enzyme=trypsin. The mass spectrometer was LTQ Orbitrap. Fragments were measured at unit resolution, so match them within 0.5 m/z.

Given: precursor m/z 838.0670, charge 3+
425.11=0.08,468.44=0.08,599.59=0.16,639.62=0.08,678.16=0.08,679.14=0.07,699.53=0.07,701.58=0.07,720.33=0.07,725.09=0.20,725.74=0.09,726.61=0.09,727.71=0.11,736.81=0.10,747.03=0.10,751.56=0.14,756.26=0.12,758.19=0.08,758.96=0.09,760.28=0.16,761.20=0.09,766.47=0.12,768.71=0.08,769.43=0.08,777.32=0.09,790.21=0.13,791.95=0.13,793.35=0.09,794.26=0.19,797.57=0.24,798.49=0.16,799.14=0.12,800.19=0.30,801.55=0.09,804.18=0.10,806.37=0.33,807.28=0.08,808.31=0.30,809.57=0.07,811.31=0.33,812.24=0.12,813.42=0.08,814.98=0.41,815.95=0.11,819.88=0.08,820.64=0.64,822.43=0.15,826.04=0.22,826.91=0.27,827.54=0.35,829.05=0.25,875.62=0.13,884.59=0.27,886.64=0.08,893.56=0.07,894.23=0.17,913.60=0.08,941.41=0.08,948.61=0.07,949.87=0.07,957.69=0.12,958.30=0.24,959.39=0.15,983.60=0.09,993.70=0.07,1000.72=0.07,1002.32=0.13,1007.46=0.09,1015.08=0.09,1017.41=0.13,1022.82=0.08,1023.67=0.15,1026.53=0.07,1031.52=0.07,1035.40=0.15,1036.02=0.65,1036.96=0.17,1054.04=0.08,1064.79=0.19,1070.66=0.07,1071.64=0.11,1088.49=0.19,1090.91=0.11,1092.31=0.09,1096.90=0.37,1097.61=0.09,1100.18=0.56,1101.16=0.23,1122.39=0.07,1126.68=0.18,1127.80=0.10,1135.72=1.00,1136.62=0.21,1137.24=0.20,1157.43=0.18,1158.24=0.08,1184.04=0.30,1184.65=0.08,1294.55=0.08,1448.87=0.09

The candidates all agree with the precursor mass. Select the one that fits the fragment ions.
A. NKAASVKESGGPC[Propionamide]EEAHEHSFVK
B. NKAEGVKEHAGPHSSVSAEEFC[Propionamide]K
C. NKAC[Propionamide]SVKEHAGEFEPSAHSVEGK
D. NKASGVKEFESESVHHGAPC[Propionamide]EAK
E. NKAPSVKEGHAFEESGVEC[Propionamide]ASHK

B, namely NKAEGVKEHAGPHSSVSAEEFC[Propionamide]K. Ion types: b and y; matched: 10 for A, 29 for B, 8 for C, 6 for D and 12 for E.

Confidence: 0.85
Marked peaks:
468.44: y3
726.61: y5
797.57: y6
884.59: y7
983.60: y8
1070.66: y9
1294.55: y11
1448.87: y13
725.09: y13++
829.05: y15++
893.56: y16++
957.69: y17++
1007.46: y18++
1100.18: y20++
1135.72: y21++
599.59: b6
727.71: b7
993.70: b9
1064.79: b10
814.98: b16++
1096.90: b21++
1184.04: b22++
948.61: y17-H2O++
699.53: a7
798.49: y6 isotope